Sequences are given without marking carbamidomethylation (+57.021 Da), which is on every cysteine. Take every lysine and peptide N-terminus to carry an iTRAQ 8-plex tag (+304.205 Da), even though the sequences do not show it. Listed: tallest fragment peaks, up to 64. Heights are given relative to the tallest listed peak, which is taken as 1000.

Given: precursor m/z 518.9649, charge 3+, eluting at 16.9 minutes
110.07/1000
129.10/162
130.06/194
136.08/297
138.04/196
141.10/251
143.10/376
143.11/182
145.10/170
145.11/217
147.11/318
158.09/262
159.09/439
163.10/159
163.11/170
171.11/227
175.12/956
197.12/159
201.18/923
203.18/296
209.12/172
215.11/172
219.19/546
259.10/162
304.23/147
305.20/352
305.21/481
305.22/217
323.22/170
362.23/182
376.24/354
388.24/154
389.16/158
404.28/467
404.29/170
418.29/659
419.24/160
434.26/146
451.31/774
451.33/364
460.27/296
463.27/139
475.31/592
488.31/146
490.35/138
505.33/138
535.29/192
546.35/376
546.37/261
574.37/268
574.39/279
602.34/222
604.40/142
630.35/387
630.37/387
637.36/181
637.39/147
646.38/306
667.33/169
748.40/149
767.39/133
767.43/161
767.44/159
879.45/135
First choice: LQLEHGLAVDR
Reliability: 98%
PTMs: only the fixed ones
Molecular formula: C61[13C]7H115N20[15N]O20
Calculated mass: 1553.8832 Da
Matched intensity: 21%
Measured neutral mass: 1553.873 Da
Residues whose order the peaks leave open: L3-E4, G6-D10
Annotated peaks: immonium H (110.07); y1-NH3 (158.09); y1 (175.12); b1 (418.29); b5^2 (463.27); b2 (546.35); y6 (630.35); y7 (767.43)

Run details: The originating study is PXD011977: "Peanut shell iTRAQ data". Origin (species): Arachis hypogaea. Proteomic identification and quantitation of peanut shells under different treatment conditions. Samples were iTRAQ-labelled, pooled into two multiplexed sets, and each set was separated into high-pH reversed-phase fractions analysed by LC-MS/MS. Conditions of this sample: run type: fraction series; material: shell; extract: high-pH reversed-phase peptide fraction; itraq channels: mixed treatment conditions. Protease used: trypsin. Measurements were performed with TripleTOF 5600 as the instrument.